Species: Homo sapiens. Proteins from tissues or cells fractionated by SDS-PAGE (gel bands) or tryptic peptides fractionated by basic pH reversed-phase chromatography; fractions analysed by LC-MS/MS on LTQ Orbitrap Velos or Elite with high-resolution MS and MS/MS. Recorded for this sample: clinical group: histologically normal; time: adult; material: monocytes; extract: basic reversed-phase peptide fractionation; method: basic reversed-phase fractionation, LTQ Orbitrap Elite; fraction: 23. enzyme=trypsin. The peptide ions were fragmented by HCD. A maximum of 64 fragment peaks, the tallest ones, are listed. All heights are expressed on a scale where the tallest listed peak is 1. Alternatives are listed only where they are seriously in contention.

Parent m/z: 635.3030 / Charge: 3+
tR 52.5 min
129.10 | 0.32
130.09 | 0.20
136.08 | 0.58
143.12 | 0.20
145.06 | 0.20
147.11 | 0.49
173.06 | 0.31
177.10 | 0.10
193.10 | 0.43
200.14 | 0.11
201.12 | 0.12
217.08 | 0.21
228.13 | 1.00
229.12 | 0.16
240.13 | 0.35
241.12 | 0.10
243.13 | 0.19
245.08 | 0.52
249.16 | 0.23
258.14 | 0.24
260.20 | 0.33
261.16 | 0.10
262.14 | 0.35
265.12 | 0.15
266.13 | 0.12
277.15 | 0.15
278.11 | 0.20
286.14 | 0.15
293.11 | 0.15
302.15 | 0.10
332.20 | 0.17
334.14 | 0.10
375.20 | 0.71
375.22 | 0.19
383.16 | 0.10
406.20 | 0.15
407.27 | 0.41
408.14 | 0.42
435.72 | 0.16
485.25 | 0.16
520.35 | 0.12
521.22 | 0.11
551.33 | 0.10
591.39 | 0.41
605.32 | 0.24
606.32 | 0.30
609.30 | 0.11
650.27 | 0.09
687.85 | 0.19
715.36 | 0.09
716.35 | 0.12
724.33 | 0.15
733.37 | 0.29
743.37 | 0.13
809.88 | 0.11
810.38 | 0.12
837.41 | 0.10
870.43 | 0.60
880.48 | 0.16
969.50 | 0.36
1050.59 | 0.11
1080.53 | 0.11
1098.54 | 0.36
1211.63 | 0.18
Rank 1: N[+0.9840]GLDEYLEVHQTELDK
Confidence: confident
Modifications: deamidation on N1; Elemental formula: C82H126N20O32; Monoisotopic mass: 1902.8847 Da; Error: +1.3 ppm; From protein: Rho family-interacting cell polarization regulator 2 (RIPOR2, Q9Y4F9); Location: 83-98; Measured neutral mass: 1902.887 Da; Order not shown by the fragments: N1-G2, D4-E5, T12-E13
Assigned peaks:
147.11  y1
262.14  y2
375.22  y3
605.32  y5
733.37  y6
870.43  y7
435.72  y7++
969.50  y8
485.25  y8++
1098.54  y9
1211.63  y10
606.32  y10++
687.85  y11++
809.88  y13++
173.06  b2
286.14  b3
129.10  y1-H2O
130.09  y1-NH3
715.36  y6-H2O
716.35  y6-NH3
1080.53  y9-H2O
743.37  y12-H2O++
383.16  b4-H2O
145.06  a2
258.14  a3
201.12  int LD-CO
217.08  int DE-CO
229.12  int LD
243.13  int LE
245.08  int DE
249.16  int YL-CO
265.12  int EY-CO
266.13  int HQ
277.15  int YL
293.11  int EY
406.20  int EYL
408.14  int DEY
521.22  int LDEY
136.08  imm(Y)
810.38  y13++ iso1